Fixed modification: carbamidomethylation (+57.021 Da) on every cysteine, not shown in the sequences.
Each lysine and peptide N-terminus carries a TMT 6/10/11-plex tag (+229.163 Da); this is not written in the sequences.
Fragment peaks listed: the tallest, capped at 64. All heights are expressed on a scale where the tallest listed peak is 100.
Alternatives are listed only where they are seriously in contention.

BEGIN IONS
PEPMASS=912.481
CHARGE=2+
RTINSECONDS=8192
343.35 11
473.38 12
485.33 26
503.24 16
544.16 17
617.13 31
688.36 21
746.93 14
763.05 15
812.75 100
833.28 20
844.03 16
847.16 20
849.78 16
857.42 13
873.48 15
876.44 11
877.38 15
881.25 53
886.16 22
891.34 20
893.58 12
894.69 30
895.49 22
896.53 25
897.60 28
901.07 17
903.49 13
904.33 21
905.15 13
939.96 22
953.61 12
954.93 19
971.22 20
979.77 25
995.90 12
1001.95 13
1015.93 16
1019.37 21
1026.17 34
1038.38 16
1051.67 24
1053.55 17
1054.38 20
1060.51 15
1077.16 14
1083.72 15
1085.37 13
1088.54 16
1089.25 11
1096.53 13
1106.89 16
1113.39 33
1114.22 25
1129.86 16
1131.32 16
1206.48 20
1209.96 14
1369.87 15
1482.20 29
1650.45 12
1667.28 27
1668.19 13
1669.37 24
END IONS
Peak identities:
503.24 → y4
343.35 → b1 +L
544.16 → b4 +GSG
485.33 → y4-H2O
903.49 → prec-H2O++
Top hit: LGSGAFSEVMLAQER [0.90]
PTMs: only the fixed ones
Calculated monoisotopic mass: 1822.9450 Da
Intensity explained: 6%
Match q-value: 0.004
Protein: Calcium/calmodulin-dependent protein kinase type 1B (Pnck, Q9QYK9)
Residues: 21-35
Protein's organism: Mus musculus
Neutral mass: 1822.947 Da
Stretches of unproven order: G2-G4, A5-L11, A12-R15

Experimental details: Species listed for the study: Homo sapiens and Mus musculus. The sample: material: hippocampus; tmt channels: Ubqln2 knockout and wild type littermates mixed; method: TMT10-plex SPS-MS3, Orbitrap Fusion; fraction: 10. Protein digestion was performed with trypsin. The experiment used CID for fragmentation. Expect fragment mass errors of up to 0.5 m/z.